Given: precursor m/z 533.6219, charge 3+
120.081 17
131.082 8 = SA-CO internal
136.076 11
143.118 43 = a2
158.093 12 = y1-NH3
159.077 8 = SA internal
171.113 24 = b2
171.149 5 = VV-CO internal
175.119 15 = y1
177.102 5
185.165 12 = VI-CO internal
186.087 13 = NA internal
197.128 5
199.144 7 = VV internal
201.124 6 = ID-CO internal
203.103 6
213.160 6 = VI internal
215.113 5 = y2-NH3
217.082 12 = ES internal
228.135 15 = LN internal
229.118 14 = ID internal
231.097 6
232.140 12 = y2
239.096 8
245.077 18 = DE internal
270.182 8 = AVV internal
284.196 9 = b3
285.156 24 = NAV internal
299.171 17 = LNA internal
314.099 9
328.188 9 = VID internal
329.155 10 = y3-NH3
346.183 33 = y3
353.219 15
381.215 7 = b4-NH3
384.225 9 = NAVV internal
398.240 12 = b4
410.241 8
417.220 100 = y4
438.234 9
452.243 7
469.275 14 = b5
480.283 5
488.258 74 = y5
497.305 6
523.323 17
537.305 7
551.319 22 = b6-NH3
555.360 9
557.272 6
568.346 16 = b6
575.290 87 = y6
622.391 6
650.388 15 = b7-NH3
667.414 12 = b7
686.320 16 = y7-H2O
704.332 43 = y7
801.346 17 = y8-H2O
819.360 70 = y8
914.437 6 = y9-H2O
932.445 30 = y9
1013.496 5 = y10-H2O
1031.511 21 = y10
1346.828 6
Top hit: GLLNAVVIDESAANGR [0.99]
Modifications: none
Chemical formula: C67H115N21O24
Backbone bonds with an ion: 14 of 15
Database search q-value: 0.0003
Protein: Ornithine aminotransferase (BJF96_g1823, A0A2J8F4Y4)
Location: 369-384

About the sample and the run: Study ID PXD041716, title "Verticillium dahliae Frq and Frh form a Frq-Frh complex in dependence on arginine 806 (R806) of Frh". Organism(s): Verticillium dahliae JR2. Recorded for this sample: strain: JR2; material: mycelium; medium: simulated xylem medium; time: 2 days; extract: GFP pull-down eluate. Digestion protease: trypsin. The data come from Q Exactive HF. Note that fragments of known charge are reported as if singly charged.